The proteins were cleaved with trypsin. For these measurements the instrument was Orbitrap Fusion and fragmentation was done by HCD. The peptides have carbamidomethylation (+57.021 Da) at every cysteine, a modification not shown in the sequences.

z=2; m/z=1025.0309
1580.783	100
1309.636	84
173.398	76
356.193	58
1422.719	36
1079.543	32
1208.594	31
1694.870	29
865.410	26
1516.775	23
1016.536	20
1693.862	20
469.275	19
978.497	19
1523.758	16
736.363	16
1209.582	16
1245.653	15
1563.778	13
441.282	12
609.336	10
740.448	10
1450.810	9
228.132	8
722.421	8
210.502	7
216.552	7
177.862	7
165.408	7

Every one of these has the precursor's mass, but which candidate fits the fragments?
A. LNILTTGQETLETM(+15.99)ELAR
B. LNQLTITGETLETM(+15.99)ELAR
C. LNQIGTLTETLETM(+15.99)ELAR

Answer: C (LNQIGTLTETLETM(+15.99)ELAR).

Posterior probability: 99%
Marked peaks:
mz,ion
736.363,y6
865.410,y7
978.497,y8
1079.543,y9
1208.594,y10
1309.636,y11
1422.719,y12
1523.758,y13
1580.783,y14
1693.862,y15
228.132,b2
356.193,b3
469.275,b4
1563.778,y14-NH3
609.336,b6-H2O
722.421,b7-H2O
441.282,a4
1016.536,p-NH3 2+
1694.870,y15 M+1